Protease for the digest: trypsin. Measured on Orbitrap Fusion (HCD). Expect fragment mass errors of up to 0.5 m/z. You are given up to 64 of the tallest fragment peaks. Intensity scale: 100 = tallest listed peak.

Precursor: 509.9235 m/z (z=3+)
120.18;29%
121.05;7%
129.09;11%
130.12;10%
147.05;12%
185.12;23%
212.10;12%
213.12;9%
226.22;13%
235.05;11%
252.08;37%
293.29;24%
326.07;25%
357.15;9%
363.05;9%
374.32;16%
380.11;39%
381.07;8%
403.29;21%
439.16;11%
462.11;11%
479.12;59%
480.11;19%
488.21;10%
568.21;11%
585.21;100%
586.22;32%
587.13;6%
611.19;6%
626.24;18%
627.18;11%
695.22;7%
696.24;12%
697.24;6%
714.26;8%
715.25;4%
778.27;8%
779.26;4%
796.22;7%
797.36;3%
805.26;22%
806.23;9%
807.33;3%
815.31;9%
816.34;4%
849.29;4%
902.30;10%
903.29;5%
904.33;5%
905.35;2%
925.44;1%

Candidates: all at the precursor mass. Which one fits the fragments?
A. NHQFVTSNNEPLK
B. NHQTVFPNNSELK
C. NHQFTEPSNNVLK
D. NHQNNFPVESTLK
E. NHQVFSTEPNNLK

E, that is, NHQVFSTEPNNLK. Matches among the b and y ions: 9 for A, 4 for B, 6 for C, 4 for D and 14 for E.

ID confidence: very high, 99%
Ion assignments:
147.05  y1
374.32  y3
488.21  y4
585.21  y5
293.29  y5^2
714.26  y6
815.31  y7
902.30  y8
252.08  b2
380.11  b3
479.12  b4
626.24  b5
129.09  y1-H2O
568.21  y5-NH3
235.05  b2-NH3
363.05  b3-NH3
462.11  b4-NH3
695.22  b6-H2O
796.22  b7-H2O
925.44  b8-H2O
357.15  b6^2 or y3-NH3
696.24  b6-NH3 or y6-H2O
381.07  b3 isotope
480.11  b4 isotope
586.22  y5 isotope
715.25  y6 isotope
816.34  y7 isotope
903.29  y8 isotope